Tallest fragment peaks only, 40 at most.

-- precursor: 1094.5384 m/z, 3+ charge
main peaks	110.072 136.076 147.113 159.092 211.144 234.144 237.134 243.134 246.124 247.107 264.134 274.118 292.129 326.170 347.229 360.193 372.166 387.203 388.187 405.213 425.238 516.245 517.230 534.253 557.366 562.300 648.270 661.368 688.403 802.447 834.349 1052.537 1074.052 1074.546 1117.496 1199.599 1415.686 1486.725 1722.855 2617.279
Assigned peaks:
147.11: y1 +K
234.14: y2 +S
347.23: y3 +L
557.37: y5 +PL
688.40: y6 +M
802.45: y7 +N
1052.54: y9 +SY
1199.60: y10 +F
1415.69: y12 +SE
1486.73: y13 +A
1722.86: y15 +HV
1074.05: y19²⁺
2617.28: y23
292.13: b2 +QY
405.21: b3 +I
534.25: b4 +E
274.12: b2-H2O
387.20: b3-H2O
388.19: b3-NH3
516.25: b4-H2O
517.23: b4-NH3
648.27: b5-NH3
834.35: b6-NH3
264.13: a2
211.14: int. PL
237.13: int. VH
243.13: int. IE
326.17: int. PVE
372.17: int. WAN
425.24: int. VPVE
562.30: int. PVEVH
661.37: int. PVEVHV
110.07: imm. H
136.08: imm. Y
159.09: imm. W
1074.55: y19²⁺ 13C
Interpretation: QYIEMWANVPVEVHVASEFSYNMPLLSK
Match confidence: 99%
Modifications: none
Theoretical neutral mass: 3280.5937 Da
Mass error: -0.1 ppm
Bonds covered: 16 of 27

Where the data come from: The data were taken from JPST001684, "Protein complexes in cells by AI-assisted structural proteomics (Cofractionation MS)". Taxonomy: Bacillus subtilis subsp. subtilis str. 168. Experimental condition: strain: 168. Proteolysis: trypsin. The mass spectrometer was Q Exactive.